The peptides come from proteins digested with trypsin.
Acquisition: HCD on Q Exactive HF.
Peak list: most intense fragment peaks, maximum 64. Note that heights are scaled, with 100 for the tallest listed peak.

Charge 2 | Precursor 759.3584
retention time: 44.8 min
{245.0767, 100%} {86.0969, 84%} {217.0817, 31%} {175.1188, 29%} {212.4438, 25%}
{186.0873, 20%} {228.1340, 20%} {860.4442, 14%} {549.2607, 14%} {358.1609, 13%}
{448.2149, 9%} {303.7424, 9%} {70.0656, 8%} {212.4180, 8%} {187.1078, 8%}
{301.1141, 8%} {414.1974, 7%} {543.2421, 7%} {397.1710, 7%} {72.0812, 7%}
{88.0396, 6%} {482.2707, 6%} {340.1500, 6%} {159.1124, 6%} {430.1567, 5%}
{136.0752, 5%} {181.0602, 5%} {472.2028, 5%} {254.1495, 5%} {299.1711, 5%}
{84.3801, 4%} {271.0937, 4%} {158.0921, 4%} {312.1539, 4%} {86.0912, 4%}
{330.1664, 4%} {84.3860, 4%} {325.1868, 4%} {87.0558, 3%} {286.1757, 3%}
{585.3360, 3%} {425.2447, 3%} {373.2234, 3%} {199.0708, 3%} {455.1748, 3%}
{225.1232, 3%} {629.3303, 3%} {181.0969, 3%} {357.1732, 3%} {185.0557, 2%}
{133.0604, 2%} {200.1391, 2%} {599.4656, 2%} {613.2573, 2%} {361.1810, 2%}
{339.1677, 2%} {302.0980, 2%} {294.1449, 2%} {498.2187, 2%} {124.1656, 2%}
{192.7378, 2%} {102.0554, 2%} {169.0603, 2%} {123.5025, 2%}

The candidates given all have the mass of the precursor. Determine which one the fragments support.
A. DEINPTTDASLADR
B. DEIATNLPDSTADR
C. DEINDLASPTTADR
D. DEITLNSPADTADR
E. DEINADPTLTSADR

It is E, DEINADPTLTSADR. Compare the matched b and y ions: 5 for A, 5 for B, 5 for C, 4 for D and 9 for E.

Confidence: secure, 99%
Explained peaks: 70.0656: P immonium | 86.0969: L/I immonium | 87.0558: N immonium | 88.0396: a1 | 102.0554: E immonium | 158.0921: y1-NH3 | 175.1188: y1 | 186.0873: int NA | 200.1391: int IN-CO | 217.0817: a2 | 228.1340: int IN | 245.0767: b2 | 299.1711: int INA | 301.1141: int NAD | 330.1664: a3 | 340.1500: b3-H2O | 358.1609: b3 | 361.1810: y3 | 414.1974: int INAD | 448.2149: y4 | 455.1748: b4-NH3 | 472.2028: b4 | 543.2421: b5 | 549.2607: y5 | 860.4442: y8